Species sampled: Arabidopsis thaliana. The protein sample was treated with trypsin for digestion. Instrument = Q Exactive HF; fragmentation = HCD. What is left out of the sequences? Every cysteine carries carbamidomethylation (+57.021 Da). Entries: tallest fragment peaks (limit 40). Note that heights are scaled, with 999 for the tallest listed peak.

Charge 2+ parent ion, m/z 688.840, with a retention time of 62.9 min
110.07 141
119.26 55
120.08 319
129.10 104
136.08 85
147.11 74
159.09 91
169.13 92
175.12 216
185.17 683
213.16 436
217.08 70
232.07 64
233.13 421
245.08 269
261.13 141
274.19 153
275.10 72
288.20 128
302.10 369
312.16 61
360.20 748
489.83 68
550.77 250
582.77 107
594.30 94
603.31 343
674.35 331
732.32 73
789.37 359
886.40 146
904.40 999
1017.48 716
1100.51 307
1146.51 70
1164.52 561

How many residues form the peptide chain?
12 residues long.

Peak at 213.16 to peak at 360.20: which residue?
A residue mass of 147.04, that of methionine (M) with oxidation, matches the observed gap of 147.04.

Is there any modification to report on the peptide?
Yes, oxidation on M3.

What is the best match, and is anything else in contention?
LVM[+15.9949]IDDAGEEIR [99%]

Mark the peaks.
175.12 [y1], 185.17 [a2], 213.16 [b2], 233.13 [int(M[+15.9949]I-CO)], 261.13 [int(M[+15.9949]I)], 288.20 [y2], 360.20 [b3], 550.77 [y10-CH4SO++], 582.77 [y10++], 603.31 [y5], 674.35 [y6], 789.37 [y7], 886.40 [y8-H2O], 904.40 [y8], 1017.48 [y9], 1146.51 [y10-H2O], 1164.52 [y10]